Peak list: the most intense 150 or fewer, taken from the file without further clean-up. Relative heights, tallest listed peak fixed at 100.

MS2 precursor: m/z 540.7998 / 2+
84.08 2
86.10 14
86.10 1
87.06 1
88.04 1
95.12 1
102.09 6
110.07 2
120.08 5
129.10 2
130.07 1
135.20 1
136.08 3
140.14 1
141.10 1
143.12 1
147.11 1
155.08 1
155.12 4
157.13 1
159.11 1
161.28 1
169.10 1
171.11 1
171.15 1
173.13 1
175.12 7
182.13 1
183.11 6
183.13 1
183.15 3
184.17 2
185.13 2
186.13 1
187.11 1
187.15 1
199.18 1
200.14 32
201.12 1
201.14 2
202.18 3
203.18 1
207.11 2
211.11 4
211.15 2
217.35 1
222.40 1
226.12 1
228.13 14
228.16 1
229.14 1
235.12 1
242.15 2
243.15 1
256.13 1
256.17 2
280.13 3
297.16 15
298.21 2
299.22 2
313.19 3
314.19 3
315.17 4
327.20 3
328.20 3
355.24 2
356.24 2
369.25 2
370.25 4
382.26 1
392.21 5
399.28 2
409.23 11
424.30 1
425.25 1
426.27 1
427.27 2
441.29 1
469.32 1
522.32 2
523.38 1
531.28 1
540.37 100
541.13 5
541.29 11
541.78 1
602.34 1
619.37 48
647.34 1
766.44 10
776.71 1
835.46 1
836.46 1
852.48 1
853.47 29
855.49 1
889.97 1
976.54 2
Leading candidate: NLSFPLPHR - 99%
Modifications: none; Chemical formula: C50H77N15O12; Explained intensity: 50%; Backbone bonds with an ion: 5 of 8; Order not shown by the fragments: N1-L2, P5-L6, P7-H8
Fragment annotation: 175.12 (y1 +R), 409.23 (y3 +PH), 619.37 (y5 +PL), 766.44 (y6 +F), 853.47 (y7 +S), 228.13 (b2 +NL), 315.17 (b3 +S), 392.21 (y3-NH3), 602.34 (y5-NH3), 835.46 (y7-H2O), 211.11 (b2-NH3), 297.16 (b3-H2O), 87.06 (a1), 200.14 (a2), 173.13 (int(LS-CO)), 183.11 (int(LS-H2O)), 183.15 (int(PL-CO)), 201.12 (int(LS)), 211.15 (int(PL)), 235.12 (int(PH)), 86.10 (imm L/I), 110.07 (imm H), 120.08 (imm F), 201.14 (a2 isotope), 229.14 (b2 isotope)

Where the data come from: The sample comes from Verticillium dahliae JR2. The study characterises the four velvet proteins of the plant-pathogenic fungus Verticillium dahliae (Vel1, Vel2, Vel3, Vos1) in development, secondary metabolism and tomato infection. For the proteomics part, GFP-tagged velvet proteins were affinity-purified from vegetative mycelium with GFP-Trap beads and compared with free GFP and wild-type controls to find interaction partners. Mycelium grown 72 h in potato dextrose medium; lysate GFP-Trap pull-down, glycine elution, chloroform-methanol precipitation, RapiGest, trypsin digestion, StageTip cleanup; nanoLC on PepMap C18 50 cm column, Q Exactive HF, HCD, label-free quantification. Experimental condition: strain: JR2; material: mycelium; medium: potato dextrose medium; time: 72 h growth; extract: GFP-Trap affinity pull-down. The protease here was trypsin. Run on Q Exactive HF. Multiply charged fragments may be listed at their singly charged m/z, since the data were charge-deconvoluted.